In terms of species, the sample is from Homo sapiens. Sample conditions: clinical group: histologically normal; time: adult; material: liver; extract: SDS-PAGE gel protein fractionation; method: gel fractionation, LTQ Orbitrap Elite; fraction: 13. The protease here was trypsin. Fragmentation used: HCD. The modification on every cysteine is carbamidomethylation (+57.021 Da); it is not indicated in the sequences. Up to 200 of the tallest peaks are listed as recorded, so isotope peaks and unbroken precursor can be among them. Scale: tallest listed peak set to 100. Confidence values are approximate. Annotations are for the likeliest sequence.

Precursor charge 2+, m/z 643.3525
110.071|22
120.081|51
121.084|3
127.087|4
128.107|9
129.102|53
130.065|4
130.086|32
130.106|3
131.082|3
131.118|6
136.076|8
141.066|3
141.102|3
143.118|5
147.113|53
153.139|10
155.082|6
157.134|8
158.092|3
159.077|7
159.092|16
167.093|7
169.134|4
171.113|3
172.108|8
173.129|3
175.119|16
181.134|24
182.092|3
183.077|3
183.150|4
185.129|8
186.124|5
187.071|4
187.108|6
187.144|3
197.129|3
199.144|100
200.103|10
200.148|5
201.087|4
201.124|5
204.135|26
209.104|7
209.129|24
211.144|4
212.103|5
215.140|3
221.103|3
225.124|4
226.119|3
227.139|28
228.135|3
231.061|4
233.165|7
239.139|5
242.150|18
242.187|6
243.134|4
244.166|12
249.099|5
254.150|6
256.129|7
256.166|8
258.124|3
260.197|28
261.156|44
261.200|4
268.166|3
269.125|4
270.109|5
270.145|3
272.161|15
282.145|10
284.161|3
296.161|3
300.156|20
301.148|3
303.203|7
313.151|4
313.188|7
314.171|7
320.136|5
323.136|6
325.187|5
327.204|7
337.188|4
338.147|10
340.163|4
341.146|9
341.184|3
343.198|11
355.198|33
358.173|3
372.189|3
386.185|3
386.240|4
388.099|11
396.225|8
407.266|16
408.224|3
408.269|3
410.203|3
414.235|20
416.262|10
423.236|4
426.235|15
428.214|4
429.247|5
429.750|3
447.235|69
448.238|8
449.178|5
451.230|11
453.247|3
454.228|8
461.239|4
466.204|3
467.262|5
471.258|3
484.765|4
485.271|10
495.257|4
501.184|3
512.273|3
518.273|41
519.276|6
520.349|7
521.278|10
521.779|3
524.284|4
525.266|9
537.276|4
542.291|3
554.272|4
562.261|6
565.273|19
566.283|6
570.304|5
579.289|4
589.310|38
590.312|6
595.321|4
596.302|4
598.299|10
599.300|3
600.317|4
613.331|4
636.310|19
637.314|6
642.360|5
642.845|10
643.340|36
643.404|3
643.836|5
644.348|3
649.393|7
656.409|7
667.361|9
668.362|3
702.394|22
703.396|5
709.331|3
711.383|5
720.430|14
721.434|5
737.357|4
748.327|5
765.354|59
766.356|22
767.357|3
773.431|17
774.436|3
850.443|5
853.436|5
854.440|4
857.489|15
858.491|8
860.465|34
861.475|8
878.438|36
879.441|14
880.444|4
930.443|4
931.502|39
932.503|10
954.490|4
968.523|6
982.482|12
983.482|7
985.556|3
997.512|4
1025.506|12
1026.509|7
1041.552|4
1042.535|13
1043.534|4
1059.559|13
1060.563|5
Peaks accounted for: 147.113 -> y1, 204.135 -> y2, 261.156 -> y3, 447.235 -> y4, 518.273 -> y5, 589.310 -> y6, 702.394 -> y7, 773.431 -> y8, 860.465 -> y9, 931.502 -> y10, 1059.559 -> y11, 227.139 -> b2, 355.198 -> b3, 426.235 -> b4, 129.102 -> y1-H2O, 130.086 -> y1-NH3, 186.124 -> y2-H2O, 187.108 -> y2-NH3, 1041.552 -> y11-H2O, 1042.535 -> y11-NH3, 521.278 -> y11-H2O++, 209.129 -> b2-H2O, 337.188 -> b3-H2O, 408.224 -> b4-H2O, 495.257 -> b5-H2O, 199.144 -> a2, 327.204 -> a3, 131.082 -> AS-CO internal, 141.066 -> AS-H2O internal, 157.134 -> AL-CO internal, 159.077 -> AS internal, 172.108 -> QA-CO internal, 185.129 -> AL internal, 200.103 -> QA internal, 242.150 -> LQ internal, 254.150 -> SAL-H2O internal, 256.166 -> ALA internal, 258.124 -> AW internal, 272.161 -> SAL internal, 313.188 -> LQA internal, 343.198 -> ASAL internal, 358.173 -> QASA internal, 386.185 -> AAWG internal, 159.092 -> W immonium, 130.106 -> y1-H2O isotope, 200.148 -> a2 isotope, 448.238 -> y4 isotope, 519.276 -> y5 isotope, 521.779 -> y11-H2O++ isotope, 590.312 -> y6 isotope, 703.396 -> y7 isotope, 774.436 -> y8 isotope, 861.475 -> y9 isotope, 932.503 -> y10 isotope, 1043.534 -> y11-NH3 isotope, 1060.563 -> y11 isotope
Top hit: (ac)-ALQASALAAWGGK - 99%
Modified residues: acetylation on the N-terminus
Molecular formula: C58H92N16O17
Calculated mass: 1284.6826 Da
Precursor mass error: +6.1 ppm
Source protein: Fructose-bisphosphate aldolase B (ALDOB, P05062)
Location: 305-317
Organism: Homo sapiens